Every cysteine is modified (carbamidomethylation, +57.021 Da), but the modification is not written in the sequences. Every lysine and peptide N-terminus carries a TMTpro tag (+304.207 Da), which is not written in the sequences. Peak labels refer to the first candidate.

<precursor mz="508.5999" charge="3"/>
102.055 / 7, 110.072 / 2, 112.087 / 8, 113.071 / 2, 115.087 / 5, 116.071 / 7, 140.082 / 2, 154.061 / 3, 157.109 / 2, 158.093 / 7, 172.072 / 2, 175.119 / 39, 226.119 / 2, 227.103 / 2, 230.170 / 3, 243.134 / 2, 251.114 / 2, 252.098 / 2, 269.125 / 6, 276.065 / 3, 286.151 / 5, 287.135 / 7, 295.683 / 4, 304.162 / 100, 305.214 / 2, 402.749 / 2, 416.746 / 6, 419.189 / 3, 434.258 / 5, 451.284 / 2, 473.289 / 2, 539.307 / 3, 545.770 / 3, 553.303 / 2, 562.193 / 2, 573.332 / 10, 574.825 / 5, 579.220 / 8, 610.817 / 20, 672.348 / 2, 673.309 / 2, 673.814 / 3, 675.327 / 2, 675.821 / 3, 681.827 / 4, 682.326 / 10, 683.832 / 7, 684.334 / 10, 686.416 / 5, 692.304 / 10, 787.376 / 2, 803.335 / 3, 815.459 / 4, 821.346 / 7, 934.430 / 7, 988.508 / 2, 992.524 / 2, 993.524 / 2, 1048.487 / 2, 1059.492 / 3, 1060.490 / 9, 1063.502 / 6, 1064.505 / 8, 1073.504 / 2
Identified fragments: 175.119 = y1, 304.162 = y2, 419.189 = y3, 579.220 = y4, 692.304 = y5, 821.346 = y6, 934.430 = y7, 545.770 = y8(2+), 434.258 = b1, 295.683 = b2(2+), 416.746 = b4(2+), 473.289 = b5(2+), 553.303 = b6(2+), 610.817 = b7(2+), 157.109 = y1-H2O, 158.093 = y1-NH3, 286.151 = y2-H2O, 287.135 = y2-NH3, 562.193 = y4-NH3, 803.335 = y6-H2O, 1073.504 = y8-NH3, 573.332 = b2-NH3, 686.416 = b3-NH3, 815.459 = b4-NH3, 243.134 = internal-LE, 276.065 = internal-CD, 102.055 = E immonium, 112.087 = R-NH3 immonium, 305.214 = cleaved tag
Matches: {"ERLELCDER": "99%"}
PTMs: only the fixed ones
Elemental formula: C56[13C]7H107N17[15N]2O22S
Monoisotopic mass: 1522.7734 Da
Bond coverage: 8 of 8
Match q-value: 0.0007
Taxon: Homo sapiens
Measured neutral mass: 1522.778 Da
Order not fixed by the main ion series: none

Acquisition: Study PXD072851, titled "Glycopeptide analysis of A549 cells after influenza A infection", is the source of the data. Host proteins cross-linked to influenza A haemagglutinin were knocked down by siRNA in A549 cells, and the effect on the host proteome and on haemagglutinin glycosylation after infection was measured. Full proteome and glycopeptide-enriched samples were TMT-labelled, pooled and pre-fractionated before LC-MS/MS; these runs are full-proteome fractions of one TMT set. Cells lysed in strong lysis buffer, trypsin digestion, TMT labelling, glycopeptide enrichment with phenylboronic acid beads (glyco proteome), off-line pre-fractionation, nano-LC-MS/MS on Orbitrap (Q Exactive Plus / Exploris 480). The digesting enzyme was trypsin. The peptide ions were fragmented by HCD.